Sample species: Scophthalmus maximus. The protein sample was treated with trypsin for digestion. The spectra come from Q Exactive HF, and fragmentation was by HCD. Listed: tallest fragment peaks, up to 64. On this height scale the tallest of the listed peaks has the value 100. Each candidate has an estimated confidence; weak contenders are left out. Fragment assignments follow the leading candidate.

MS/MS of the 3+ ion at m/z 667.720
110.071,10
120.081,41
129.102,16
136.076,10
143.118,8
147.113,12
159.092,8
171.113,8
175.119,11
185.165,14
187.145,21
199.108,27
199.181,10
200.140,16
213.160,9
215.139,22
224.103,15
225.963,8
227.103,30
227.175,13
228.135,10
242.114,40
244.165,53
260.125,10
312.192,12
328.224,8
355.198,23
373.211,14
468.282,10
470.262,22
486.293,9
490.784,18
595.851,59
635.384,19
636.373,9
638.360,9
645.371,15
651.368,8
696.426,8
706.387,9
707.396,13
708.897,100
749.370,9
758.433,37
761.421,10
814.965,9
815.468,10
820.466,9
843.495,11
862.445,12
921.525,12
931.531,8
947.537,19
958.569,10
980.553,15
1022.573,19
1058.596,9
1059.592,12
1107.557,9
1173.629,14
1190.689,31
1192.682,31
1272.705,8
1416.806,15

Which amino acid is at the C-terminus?
K (lysine).

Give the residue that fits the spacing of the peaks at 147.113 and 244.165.
Delta = 97.052; match: proline (P) (residue mass 97.053).

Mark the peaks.
147.11 (y1); 244.17 (y2); 470.26 (y4); 696.43 (y6); 843.50 (y7); 980.55 (y8); 490.78 (y8++); 1190.69 (y10); 595.85 (y10++); 1416.81 (y12); 708.90 (y12++); 758.43 (y13++); 260.13 (b3); 373.21 (b4); 486.29 (b5); 814.97 (b15++); 129.10 (y1-H2O); 651.37 (y11-H2O++); 242.11 (b3-H2O); 355.20 (b4-H2O); 468.28 (b5-H2O); 185.17 (int. LV-CO); 187.15 (int. TL-CO); 199.11 (int. PE-CO); 199.18 (int. LL-CO); 213.16 (int. LV); 215.14 (int. TL); 227.10 (int. PE); 227.18 (int. LL); 328.22 (int. TLL); 110.07 (imm. H); 120.08 (imm. F); 815.47 (b15++ iso1)

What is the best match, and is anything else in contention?
GTTLLVPEPLHFLLPEPK (0.99)

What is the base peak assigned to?
At m/z 708.897 the ion is y12++, which denotes the last 12 residues (PEPLHFLLPEPK), charge 2+.